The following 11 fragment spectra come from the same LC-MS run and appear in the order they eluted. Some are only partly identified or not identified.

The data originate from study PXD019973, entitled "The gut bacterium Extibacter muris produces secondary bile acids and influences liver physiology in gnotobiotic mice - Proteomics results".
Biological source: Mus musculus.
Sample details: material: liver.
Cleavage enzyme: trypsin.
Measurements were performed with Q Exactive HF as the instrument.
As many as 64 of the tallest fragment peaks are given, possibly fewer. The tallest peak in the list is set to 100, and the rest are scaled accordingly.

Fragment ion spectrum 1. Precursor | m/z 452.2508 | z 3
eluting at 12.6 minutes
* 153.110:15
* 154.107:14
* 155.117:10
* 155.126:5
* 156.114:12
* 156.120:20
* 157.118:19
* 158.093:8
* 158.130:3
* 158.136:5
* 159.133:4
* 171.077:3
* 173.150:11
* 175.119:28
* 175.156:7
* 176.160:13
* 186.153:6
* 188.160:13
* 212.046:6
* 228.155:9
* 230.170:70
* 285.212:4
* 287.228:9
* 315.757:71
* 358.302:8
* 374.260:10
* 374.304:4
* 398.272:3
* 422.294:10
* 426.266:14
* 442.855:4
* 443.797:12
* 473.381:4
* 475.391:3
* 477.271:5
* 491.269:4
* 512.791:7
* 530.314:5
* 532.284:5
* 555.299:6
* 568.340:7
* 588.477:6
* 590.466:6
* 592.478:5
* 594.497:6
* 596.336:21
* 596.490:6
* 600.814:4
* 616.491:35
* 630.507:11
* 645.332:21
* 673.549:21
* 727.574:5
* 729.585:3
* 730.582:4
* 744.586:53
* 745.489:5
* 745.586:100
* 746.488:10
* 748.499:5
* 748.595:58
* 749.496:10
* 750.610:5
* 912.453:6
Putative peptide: [TMT6plex]-GRP[Oxidation]GPP[Oxidation]GTAGAR (prob. 0.40)
Annotation: 158.09 y1-NH3; 175.12 y1; 230.17 tag ion; 426.27 b2-NH3; 491.27 b8^2+; 532.28 y6; 555.30 b10^2+; 596.34 b4-NH3; 645.33 y7; 912.45 y10

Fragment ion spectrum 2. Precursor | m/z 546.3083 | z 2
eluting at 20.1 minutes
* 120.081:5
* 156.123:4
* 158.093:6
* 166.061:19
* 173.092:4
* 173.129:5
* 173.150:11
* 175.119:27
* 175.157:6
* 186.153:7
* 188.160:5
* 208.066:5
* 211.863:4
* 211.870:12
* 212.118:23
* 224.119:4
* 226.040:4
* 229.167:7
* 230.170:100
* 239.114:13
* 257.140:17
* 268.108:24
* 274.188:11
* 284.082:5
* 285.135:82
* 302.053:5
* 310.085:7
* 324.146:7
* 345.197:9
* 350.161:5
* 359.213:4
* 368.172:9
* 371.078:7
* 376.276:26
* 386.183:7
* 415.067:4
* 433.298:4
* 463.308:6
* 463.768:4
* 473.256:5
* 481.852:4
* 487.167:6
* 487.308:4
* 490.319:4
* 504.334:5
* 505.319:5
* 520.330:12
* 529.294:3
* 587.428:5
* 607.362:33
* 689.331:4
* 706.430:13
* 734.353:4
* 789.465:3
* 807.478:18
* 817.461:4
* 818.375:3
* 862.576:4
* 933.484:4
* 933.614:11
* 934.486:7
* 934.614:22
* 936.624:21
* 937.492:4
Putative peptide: FHTVSGSK[TMT6plex] (prob. 0.99)
Calculated mass: 1090.5974 Da
Error: +4.3 ppm
Bond coverage: 6 of 7
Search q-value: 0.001
Annotation: 120.08 imm F; 230.17 tag ion; 257.14 a2; 285.14 b2; 368.17 b3-H2O; 376.28 y1; 386.18 b3; 463.31 y2; 463.77 y7-H2O^2+; 520.33 y3; 607.36 y4; 706.43 y5; 789.47 y6-H2O; 807.48 y6

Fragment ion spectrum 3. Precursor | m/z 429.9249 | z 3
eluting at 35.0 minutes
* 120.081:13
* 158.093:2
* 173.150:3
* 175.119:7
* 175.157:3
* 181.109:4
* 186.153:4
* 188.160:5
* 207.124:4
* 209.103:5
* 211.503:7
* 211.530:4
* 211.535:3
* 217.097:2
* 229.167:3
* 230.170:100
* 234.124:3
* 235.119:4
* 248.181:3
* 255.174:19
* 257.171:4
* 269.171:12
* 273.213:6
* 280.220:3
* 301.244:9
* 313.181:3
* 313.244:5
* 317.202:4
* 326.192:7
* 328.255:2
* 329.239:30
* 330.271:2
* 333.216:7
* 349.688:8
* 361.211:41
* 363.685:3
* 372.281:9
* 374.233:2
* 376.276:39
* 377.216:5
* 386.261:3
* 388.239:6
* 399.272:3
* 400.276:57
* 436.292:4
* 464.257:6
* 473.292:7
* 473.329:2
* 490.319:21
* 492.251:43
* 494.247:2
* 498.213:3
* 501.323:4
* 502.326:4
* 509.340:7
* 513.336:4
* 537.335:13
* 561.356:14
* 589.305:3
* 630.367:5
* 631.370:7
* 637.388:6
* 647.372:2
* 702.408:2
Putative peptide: [TMT6plex]-VAHNFNK[TMT6plex] (prob. 0.99)
Calculated mass: 1286.7501 Da
Error: +2.1 ppm
Bond coverage: 6 of 6
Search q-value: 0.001
Annotation: 120.08 imm F; 230.17 tag ion; 269.17 b3^2+; 301.24 a1; 326.19 b4^2+; 329.24 b1; 372.28 a2; 376.28 y1; 400.28 b2; 473.29 y2-NH3; 490.32 y2; 509.34 a3; 537.34 b3; 637.39 y3

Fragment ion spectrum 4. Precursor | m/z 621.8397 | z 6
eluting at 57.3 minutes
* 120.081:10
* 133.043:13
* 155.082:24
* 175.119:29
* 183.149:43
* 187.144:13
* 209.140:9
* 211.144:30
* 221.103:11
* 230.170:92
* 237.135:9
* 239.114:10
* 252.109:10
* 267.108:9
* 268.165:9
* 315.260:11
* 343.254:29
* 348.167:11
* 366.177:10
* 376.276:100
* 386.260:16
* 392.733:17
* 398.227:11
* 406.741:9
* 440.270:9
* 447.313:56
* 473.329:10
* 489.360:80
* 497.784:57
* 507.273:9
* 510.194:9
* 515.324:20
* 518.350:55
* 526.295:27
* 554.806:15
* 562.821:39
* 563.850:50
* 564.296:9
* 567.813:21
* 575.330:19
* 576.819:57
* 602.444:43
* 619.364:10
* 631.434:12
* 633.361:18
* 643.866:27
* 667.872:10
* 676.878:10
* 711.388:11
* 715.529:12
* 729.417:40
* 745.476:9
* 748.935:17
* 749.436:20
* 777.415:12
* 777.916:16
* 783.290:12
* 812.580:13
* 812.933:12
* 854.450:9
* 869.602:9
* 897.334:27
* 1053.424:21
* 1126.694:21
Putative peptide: [TMT6plex]-K[TMT6plex]YEDGTISSNATHVEHPLC[Carbamidomethyl]PPK[TMT6plex]PGFVR isolated at M+2 (prob. 0.98)
Calculated mass: 3722.9811 Da
Bond coverage: 14 of 26
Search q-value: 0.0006
Annotation: 120.08 imm F; 133.04 imm C(cam); 175.12 y1; 230.17 tag ion; 348.17 internal-HVE-H2O; 366.18 internal-HVE; 440.27 b3^2+; 497.78 b4^2+; 515.32 y7^2+; 526.30 b5^2+; 563.85 y8^2+; 567.81 b6-H2O^2+; 575.33 y5; 576.82 b6^2+; 633.36 b7^2+; 643.87 y9^2+; 667.87 b8-H2O^2+; 676.88 b8^2+; 711.39 b9-H2O^2+; 748.94 y11^2+; 749.44 y11^2+ M+1; 777.42 b10^2+; 777.92 b10^2+ M+1; 812.93 b11^2+; 854.45 b12-H2O^2+; 1126.69 y8

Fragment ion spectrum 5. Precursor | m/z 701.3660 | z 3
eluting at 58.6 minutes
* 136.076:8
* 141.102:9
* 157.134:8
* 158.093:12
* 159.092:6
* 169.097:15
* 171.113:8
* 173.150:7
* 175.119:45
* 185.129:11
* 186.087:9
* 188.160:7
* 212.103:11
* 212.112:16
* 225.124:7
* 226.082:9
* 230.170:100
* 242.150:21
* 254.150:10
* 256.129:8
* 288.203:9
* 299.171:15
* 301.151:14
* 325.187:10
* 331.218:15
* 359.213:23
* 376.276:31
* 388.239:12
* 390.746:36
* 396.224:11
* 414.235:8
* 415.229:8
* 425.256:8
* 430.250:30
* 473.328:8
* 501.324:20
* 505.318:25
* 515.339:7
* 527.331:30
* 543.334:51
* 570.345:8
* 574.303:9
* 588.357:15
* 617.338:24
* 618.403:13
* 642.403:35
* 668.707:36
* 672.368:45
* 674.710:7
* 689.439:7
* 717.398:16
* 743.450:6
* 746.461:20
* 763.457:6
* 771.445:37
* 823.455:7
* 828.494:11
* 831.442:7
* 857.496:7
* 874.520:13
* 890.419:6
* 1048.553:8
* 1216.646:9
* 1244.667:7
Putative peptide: [TMT6plex]-GTISENQAVGAGDPASELR isolated at M+1 (prob. 0.90)
Calculated mass: 2100.0650 Da
Bond coverage: 8 of 18
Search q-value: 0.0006
Annotation: 158.09 y1-NH3; 175.12 y1; 230.17 tag ion; 288.20 y2; 388.24 b2; 473.33 a3; 501.32 b3; 570.35 b4-H2O; 588.36 b4; 672.37 y6; 717.40 b5; 831.44 b6

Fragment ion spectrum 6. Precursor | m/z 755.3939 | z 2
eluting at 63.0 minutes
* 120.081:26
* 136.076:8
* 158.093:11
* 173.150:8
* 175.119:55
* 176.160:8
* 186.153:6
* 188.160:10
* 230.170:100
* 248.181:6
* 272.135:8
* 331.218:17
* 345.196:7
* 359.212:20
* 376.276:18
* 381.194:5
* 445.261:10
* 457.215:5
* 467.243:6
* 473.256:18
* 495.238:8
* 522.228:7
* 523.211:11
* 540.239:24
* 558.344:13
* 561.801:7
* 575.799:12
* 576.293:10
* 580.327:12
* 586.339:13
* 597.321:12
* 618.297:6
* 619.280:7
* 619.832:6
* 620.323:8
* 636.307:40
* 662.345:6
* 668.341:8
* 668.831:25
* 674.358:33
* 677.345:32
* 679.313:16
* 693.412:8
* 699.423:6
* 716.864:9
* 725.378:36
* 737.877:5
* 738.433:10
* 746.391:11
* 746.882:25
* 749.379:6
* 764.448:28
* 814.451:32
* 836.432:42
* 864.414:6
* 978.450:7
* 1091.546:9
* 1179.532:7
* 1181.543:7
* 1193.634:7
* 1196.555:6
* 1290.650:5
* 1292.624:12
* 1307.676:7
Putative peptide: [TMT6plex]-ENIIDLSNANR + a sodium ion in place of a proton (+21.982 Da) (site open) (prob. 0.90)
Annotation: 158.09 y1-NH3; 175.12 y1; 230.17 tag ion; 272.14 y2-NH3; 331.22 a1; 359.21 b1; 445.26 a2; 457.22 y4-NH3; 473.26 b2; 558.34 a3; 576.29 y10^2+; 586.34 b3; 674.36 y6; 699.42 b4; 746.39 prec-H2O^2+; 746.88 prec-NH3^2+; 836.43 b5

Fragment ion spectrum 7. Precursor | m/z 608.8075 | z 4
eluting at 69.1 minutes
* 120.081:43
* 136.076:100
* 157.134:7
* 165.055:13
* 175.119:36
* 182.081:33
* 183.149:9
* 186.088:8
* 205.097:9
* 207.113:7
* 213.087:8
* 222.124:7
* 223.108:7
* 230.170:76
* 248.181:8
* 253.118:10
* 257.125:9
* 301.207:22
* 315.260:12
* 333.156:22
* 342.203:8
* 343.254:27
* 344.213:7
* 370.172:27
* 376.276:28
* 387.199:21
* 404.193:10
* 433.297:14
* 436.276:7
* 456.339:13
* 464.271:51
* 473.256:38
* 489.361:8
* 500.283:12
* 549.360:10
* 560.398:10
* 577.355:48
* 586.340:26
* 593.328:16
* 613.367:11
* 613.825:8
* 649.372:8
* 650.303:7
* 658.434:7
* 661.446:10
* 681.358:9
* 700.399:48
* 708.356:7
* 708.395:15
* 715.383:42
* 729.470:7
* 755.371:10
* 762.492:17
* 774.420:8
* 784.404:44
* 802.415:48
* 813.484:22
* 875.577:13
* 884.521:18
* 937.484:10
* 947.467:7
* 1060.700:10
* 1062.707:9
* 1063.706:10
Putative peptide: [TMT6plex]-AYLMSQPLAYHTPDC[Carbamidomethyl]GK[TMT6plex] and a sodium ion in place of a proton (+21.982 Da), position not fixed by the fragments (prob. 0.90)
Annotation: 136.08 imm Y; 230.17 tag ion; 301.21 b1; 376.28 y1; 433.30 y2; 436.28 a2; 464.27 b2; 549.36 a3; 577.36 b3; 593.33 y3; 650.30 y9^2+; 708.40 b4; 755.37 y11^2+

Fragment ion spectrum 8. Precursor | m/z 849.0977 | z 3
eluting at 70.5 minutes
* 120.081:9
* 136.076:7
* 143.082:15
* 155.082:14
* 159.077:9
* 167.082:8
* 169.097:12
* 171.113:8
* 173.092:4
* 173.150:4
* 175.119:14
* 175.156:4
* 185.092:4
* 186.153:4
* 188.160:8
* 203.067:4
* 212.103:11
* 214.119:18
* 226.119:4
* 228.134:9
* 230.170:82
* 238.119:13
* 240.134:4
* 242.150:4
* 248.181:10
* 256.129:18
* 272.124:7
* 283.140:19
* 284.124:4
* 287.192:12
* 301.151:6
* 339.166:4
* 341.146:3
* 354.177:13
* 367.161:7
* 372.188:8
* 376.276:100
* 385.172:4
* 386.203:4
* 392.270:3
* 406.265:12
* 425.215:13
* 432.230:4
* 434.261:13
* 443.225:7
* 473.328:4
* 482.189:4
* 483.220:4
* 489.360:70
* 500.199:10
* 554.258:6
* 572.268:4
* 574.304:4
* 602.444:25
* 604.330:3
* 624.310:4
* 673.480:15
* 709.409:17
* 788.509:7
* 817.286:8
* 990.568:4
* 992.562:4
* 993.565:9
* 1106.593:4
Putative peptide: AAAASAAEAGIATPGTEDSDDALLK[TMT6plex] (prob. 0.85)
Calculated mass: 2544.2758 Da
Error: -1.8 ppm
Bond coverage: 10 of 24
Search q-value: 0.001
Annotation: 143.08 b2; 214.12 b3; 230.17 tag ion; 238.12 internal-TPG-H2O; 242.15 internal-AGI; 256.13 internal-TPG; 272.12 internal-AAE; 301.15 internal-AAAS; 354.18 b5-H2O; 372.19 b5; 376.28 y1; 385.17 internal-PGTE; 425.22 b6-H2O; 443.23 b6; 489.36 y2; 500.20 internal-PGTED; 602.44 y3; 673.48 y4; 788.51 y5; 990.57 y7

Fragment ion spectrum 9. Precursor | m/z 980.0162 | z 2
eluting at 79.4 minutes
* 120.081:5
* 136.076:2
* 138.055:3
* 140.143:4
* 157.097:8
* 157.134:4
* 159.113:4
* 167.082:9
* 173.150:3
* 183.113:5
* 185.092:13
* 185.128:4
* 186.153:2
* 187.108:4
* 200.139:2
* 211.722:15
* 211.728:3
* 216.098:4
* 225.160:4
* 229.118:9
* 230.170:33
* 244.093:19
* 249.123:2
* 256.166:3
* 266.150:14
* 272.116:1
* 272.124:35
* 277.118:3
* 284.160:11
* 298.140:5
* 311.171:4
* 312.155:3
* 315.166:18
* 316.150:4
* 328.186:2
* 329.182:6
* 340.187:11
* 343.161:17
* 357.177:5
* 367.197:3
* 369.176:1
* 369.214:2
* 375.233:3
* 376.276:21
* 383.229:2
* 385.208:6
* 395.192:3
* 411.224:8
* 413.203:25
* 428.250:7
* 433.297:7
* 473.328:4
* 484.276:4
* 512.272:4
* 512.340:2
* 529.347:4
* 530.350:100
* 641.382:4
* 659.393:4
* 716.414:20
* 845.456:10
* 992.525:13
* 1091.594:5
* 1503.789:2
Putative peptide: VGDAIPSVEVFEGEPGK[TMT6plex] (prob. 0.99)
Calculated mass: 1958.0200 Da
Error: -1.1 ppm
Bond coverage: 12 of 16
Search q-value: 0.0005
Annotation: 120.08 imm F; 157.10 b2; 157.13 internal-AI-CO; 159.11 internal-SV-CO; 167.08 internal-PS-H2O; 185.09 internal-PS; 185.13 internal-AI; 187.11 internal-SV; 229.12 internal-VE; 230.17 tag ion; 244.09 internal-GDA; 249.12 internal-FE-CO; 266.15 internal-PSV-H2O; 272.12 b3; 277.12 internal-FE; 284.16 internal-PSV; 298.14 internal-SVE-H2O; 315.17 a4; 316.15 internal-SVE; 328.19 internal-VEV; 343.16 b4; 357.18 internal-GDAI; 369.21 internal-AIPS; 376.28 y1; 413.20 internal-PSVE; 433.30 y2; 512.27 internal-PSVEV; 512.34 y3-H2O; 530.35 y3; 641.38 y4-H2O; 659.39 y4; 716.41 y5; 845.46 y6; 992.53 y7; 1091.59 y8; 1503.79 y12

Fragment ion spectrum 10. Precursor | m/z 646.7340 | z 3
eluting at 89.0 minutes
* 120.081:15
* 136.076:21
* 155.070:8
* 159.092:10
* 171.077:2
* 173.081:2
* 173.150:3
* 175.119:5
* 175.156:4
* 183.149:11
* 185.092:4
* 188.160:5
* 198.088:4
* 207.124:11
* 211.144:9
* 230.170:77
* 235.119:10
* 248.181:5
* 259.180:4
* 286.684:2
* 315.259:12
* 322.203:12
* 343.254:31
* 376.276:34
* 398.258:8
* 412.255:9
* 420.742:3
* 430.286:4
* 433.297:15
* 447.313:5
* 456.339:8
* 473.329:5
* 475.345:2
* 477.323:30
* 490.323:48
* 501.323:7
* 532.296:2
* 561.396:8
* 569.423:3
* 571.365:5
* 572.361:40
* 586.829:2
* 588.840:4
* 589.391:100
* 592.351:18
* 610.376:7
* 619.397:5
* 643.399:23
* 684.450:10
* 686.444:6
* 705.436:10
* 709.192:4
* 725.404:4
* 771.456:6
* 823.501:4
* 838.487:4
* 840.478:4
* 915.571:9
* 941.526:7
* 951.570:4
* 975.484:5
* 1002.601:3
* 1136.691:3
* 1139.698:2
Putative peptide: [TMT6plex]-IFVPHISPLLDTK[TMT6plex] (prob. 0.99)
Calculated mass: 1937.1756 Da
Error: +2.4 ppm
Bond coverage: 11 of 12
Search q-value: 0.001
Annotation: 120.08 imm F; 183.15 internal-PL-CO; 185.09 internal-SP; 207.12 internal-PH-CO; 211.14 internal-PL; 230.17 tag ion; 235.12 internal-PH; 315.26 a1; 343.25 b1; 376.28 y1; 412.26 b5^2+; 477.32 y2; 490.32 b2; 561.40 a3; 589.39 b3; 592.35 y3; 686.44 b4; 705.44 y4; 823.50 b5; 915.57 y6; 1002.60 y7

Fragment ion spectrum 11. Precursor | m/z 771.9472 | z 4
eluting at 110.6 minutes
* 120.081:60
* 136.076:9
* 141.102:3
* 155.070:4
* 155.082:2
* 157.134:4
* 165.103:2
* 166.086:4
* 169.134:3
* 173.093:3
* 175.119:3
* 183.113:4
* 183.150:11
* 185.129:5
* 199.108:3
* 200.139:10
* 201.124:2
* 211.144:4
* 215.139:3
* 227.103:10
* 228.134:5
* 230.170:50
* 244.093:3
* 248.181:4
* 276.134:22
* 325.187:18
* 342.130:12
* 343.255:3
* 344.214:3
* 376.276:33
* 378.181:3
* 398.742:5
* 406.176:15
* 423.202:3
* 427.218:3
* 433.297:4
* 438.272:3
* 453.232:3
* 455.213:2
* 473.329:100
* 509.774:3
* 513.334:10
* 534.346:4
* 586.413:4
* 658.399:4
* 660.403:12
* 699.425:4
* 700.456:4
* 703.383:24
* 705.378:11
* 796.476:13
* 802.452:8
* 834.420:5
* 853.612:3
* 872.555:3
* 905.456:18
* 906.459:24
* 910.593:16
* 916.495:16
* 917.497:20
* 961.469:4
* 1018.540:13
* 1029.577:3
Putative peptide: [TMT6plex]-LTGSDVNLVAENLLSPEDIVLFHK[TMT6plex] isolated at M+3 (prob. 0.80) / [TMT6plex]-LTGSDVNLVAEN[Deamidated]LLSPEDIVLFHK[TMT6plex] isolated at M+2 (prob. 0.05)
The 1 Da shift has two readings: isotope or deamidation.
Annotation (first sequence): 120.08 imm F; 183.11 internal-LS-H2O; 199.11 internal-PE-CO; 200.14 internal-NL-CO; 201.12 internal-LS; 227.10 internal-PE; 228.13 internal-NL; 230.17 tag ion; 244.09 internal-EN; 342.13 internal-PED; 343.26 b1; 376.28 y1; 427.22 internal-LSPE; 455.21 internal-PEDI; 473.33 a3; 513.33 y2; 660.40 y3; 703.38 b5; 802.45 b6; 872.56 y5; 916.50 b7; 917.50 b7 M+1; 1029.58 b8